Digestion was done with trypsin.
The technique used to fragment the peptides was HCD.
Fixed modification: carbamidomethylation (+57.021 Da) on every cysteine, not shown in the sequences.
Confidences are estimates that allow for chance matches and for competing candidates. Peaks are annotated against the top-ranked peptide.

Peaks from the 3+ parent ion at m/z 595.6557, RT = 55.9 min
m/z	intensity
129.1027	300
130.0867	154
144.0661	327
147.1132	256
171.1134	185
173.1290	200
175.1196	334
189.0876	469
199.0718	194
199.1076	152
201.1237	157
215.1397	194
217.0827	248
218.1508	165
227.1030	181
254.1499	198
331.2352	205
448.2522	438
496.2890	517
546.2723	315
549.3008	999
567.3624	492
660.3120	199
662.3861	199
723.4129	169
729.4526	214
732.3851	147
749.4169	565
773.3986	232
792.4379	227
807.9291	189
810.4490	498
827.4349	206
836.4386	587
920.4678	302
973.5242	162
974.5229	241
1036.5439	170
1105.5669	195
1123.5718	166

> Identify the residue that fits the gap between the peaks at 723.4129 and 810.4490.
Difference 87.0361, in line with serine (S) (residue mass 87.0320).

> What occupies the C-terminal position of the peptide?
R (arginine).

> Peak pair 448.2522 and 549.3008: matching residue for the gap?
The separation is 101.0486, consistent with threonine (T) at residue mass 101.0477.

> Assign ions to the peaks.
175.1196 -> y1 +R | 448.2522 -> y4 +SVS | 549.3008 -> y5 +T | 662.3861 -> y6 +L | 749.4169 -> y7 +S | 807.9291 -> y15(2+) | 836.4386 -> y16(2+) +G | 171.1134 -> b2 +LG | 723.4129 -> b7 | 810.4490 -> b8 +S | 1036.5439 -> b10 +PE | 1123.5718 -> b11 +S | 732.3851 -> y7-NH3 | 827.4349 -> y16-H2O(2+) | 792.4379 -> b8-H2O | 1105.5669 -> b11-H2O | 173.1290 -> internal-SL-CO | 189.0876 -> internal-TS | 199.0718 -> internal-ES-H2O | 199.1076 -> internal-PE-CO | 201.1237 -> internal-SL | 215.1397 -> internal-LT | 217.0827 -> internal-ES | 227.1030 -> internal-PE | 496.2890 -> internal-LRPE

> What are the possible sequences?
LGGLRPESPESLTSVSR, 0.99

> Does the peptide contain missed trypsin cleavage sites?
None present.

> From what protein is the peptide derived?
Coiled-coil domain-containing protein 86 (CCDC86, Q9H6F5), residues 11 to 27.

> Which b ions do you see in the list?
b2, b7, b8, b10 and b11.